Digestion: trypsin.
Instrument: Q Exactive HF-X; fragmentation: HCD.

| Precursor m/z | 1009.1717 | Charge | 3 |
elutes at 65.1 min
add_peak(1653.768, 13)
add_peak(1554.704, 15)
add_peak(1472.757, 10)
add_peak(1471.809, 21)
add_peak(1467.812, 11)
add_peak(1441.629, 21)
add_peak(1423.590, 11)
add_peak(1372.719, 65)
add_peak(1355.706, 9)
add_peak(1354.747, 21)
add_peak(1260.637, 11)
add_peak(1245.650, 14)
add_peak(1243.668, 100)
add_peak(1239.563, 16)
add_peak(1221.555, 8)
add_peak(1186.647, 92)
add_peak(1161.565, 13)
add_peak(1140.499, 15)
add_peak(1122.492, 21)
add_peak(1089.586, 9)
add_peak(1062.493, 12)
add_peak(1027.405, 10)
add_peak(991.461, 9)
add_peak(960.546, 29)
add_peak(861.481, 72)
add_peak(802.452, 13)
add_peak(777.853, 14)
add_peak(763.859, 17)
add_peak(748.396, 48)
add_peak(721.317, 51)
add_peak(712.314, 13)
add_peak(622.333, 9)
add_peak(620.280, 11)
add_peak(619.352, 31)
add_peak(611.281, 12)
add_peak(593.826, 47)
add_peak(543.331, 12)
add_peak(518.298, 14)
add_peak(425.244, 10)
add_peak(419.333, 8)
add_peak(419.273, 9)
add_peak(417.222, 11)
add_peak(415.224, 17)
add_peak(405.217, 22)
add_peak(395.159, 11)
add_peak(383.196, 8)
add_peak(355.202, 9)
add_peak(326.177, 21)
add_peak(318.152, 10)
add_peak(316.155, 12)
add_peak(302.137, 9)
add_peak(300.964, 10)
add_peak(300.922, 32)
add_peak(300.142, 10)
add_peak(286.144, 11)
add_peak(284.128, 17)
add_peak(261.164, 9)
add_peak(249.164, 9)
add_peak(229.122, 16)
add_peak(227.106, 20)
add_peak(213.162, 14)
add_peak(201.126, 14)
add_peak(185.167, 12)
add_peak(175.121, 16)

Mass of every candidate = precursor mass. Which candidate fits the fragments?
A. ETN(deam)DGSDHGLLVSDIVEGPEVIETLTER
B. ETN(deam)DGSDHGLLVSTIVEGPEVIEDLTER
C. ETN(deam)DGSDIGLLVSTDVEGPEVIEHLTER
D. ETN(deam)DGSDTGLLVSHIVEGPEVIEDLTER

(A)

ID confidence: 85%
Labelled peaks: 175.121 y1, 405.217 y3, 518.298 y4, 619.352 y5, 748.396 y6, 861.481 y7, 960.546 y8, 1089.586 y9, 1186.647 y10, 593.826 y10^2, 1243.668 y11, 622.333 y11^2, 1372.719 y12, 1471.809 y13, 1027.405 b10, 1140.499 b11, 1239.563 b12, 620.280 b12^2, 1441.629 b14, 721.317 b14^2, 1554.704 b15, 777.853 b15^2, 1653.768 b16, 1355.706 y12-17, 1245.650 y23-18^2, 1122.492 b11-18, 1221.555 b12-18, 611.281 b12-18^2, 1423.590 b14-18, 712.314 b14-18^2, 185.167 internal-LV-28, 201.126 internal-DI-28, 213.162 internal-LV, 227.106 internal-PE, 229.122 internal-DI, 284.128 internal-EGP, 286.144 internal-VEG, 302.137 internal-VSD, 316.155 internal-SDI, 326.177 internal-PEV, 383.196 internal-VEGP, 415.224 internal-LVSD